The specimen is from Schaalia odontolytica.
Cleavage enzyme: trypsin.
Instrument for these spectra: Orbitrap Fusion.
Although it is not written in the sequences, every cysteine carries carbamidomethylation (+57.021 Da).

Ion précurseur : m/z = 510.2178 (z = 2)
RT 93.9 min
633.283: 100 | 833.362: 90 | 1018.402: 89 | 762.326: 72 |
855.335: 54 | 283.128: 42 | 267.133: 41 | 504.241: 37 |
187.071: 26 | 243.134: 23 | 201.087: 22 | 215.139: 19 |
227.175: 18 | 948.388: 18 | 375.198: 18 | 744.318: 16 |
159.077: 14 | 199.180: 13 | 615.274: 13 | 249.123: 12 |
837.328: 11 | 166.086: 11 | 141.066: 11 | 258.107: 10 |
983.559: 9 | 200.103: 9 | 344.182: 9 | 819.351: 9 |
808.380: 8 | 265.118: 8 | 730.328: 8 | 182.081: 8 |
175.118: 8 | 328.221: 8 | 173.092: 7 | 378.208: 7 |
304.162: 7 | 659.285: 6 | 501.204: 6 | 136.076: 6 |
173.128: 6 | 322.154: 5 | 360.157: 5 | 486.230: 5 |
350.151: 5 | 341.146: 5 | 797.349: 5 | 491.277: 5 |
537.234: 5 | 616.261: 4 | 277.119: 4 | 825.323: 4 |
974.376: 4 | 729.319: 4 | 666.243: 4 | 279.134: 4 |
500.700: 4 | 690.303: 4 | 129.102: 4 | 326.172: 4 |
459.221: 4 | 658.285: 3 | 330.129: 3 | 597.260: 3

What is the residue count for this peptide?
It contains 9 residues.

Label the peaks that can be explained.
175.118 y(1) +R
304.162 y(2) +E
375.198 y(3) +A
504.241 y(4) +E
633.283 y(5) +E
762.326 y(6) +E
833.362 y(7) +A
948.388 y(8) +D
187.071 b(2) +AD
258.107 b(3) +A
486.230 y(4)-H2O
615.274 y(5)-H2O
616.261 y(5)-NH3
744.318 y(6)-H2O
159.077 a(2)
173.092 AE-CO internal
201.087 AE internal
330.129 AEE internal

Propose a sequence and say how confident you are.
1) ADAEEEAER (firm, 99%)

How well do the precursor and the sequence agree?
Computed m/z 510.2174, giving +0.7 ppm error.

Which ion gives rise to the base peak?
m/z 633.283 is due to y(5), that is, the last 5 residues (EEAER), charge 1+.